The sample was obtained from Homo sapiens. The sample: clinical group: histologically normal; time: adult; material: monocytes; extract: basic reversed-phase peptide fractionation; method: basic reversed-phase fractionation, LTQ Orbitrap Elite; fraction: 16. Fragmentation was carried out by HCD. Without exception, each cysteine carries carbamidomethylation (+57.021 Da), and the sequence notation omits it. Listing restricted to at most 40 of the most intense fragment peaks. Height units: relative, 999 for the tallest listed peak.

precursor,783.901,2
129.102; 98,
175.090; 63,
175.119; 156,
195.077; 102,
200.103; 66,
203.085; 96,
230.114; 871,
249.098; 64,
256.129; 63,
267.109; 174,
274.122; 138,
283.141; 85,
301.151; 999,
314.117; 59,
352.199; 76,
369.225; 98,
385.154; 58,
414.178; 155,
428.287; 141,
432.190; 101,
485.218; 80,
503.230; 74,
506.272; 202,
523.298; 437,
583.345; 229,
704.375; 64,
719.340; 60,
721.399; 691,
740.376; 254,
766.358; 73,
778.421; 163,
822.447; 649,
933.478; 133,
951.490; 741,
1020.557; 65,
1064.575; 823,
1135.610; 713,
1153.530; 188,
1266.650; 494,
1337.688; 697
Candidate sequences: {"TQAMALETPTPGPPR": "high, 99%"}
Molecular formula: C67H111N19O22S | Theoretical neutral mass: 1565.7872 Da | Intensity explained: 84% | Measured neutral mass: 1565.787 Da
Interpreted peaks: 301.15 b3; 230.11 b2; 1064.58 y10; 951.49 y9; 1135.61 y11; 1337.69 y13; 721.40 y7; 822.45 y8; 1266.65 y12; 523.30 y5; 506.27 y5-NH3; 175.12 y1; 414.18 b4-H2O; 274.12 AMA internal; 933.48 y9-H2O; 432.19 b4; 369.23 y3; 203.09 AM internal; 283.14 b3-H2O; 485.22 b5-H2O; 352.20 y3-NH3; 503.23 b5; 200.10 QA internal; 704.38 y7-NH3; 175.09 AM-CO internal; 256.13 TPG internal